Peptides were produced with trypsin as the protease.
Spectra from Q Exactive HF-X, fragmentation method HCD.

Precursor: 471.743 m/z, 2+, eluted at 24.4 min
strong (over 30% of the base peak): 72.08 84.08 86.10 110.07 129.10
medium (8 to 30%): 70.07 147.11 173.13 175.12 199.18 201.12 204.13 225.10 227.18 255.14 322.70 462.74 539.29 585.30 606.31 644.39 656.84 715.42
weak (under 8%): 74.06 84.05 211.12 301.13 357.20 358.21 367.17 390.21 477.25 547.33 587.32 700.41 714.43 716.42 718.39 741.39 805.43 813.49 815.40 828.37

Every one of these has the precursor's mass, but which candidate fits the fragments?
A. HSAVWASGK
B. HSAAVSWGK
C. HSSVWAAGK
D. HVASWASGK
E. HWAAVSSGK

Final answer: B, HSAAVSWGK. The b and y ion matches total 5 for A, 8 for B, 5 for C, 3 for D and 3 for E.

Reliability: confident, 99%
Assignments: immonium V = 72.08 | immonium K-NH3 = 84.08 | immonium H = 110.07 | y1-H2O+ = 129.10 | y1+ = 147.11 | y2+ = 204.13 | b2+ = 225.10 | b4+ = 367.17 | y3+ = 390.21 | precursor-H2O++ = 462.74 | y4+ = 477.25 | y7+ = 718.39 | y8+ = 805.43